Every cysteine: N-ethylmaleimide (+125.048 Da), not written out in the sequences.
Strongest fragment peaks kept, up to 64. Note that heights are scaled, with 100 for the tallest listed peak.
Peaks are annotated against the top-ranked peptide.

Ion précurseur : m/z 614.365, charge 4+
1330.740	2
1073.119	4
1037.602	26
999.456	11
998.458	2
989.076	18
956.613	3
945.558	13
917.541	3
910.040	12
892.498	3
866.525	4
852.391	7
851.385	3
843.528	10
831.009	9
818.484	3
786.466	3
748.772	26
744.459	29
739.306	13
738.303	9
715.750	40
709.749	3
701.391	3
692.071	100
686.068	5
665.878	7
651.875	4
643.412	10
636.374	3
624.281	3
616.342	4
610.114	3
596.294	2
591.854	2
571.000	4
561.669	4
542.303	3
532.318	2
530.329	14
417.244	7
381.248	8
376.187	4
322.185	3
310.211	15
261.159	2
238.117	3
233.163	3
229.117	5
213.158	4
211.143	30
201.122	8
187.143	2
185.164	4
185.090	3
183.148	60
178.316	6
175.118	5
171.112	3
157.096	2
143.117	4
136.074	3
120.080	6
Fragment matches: 175.118 is y1 +R, 417.244 is y3 +LE, 530.329 is y4 +L, 643.412 is y5 +I, 744.459 is y6 +T, 843.528 is y7 +V, 956.613 is y8 +L, 591.854 is y10 2+ +PE, 831.009 is y14 2+, 866.525 is y15 2+ +A, 910.040 is y16 2+ +S, 945.558 is y17 2+ +A, 989.076 is y18 2+ +S, 1037.602 is y19 2+ +P, 692.071 is y19 3+, 1073.119 is y20 2+ +A, 715.750 is y20 3+, 748.772 is y21 3+ +V, 786.466 is y22 3+ +I, 211.143 is b2 +PI, 310.211 is b3 +V, 381.248 is b4 +A, 636.374 is b7 +PSA, 571.000 is b17 3+, 183.148 is a2, 610.114 is prec-NH3 4+, 143.117 is internal-VA-CO, 157.096 is internal-PS-CO, 171.112 is internal-VA, 185.090 is internal-PS, 185.164 is internal-IV-CO, 201.122 is internal-VT, 213.158 is internal-IV
Assignment: PIVAPSASAPRPKPELVTILLER
ID confidence: 99%
Mods: none; Molecular formula: C112H192N30O31; Cleavages seen: 17 of 22; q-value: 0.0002; Termini: one end was not made by the enzyme; Order taken from the database: P10-K13, P14-E15, L21-E22

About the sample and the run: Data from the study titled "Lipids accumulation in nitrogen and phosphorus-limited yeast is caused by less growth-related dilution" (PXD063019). Species listed for the study: Yarrowia lipolytica and Rhodotorula toruloides. The sample: strain: IFO0880; material: cells; method: label-free data-dependent acquisition, Orbitrap Fusion Lumos. The proteins had been digested by trypsin. Ion dissociation was performed by HCD.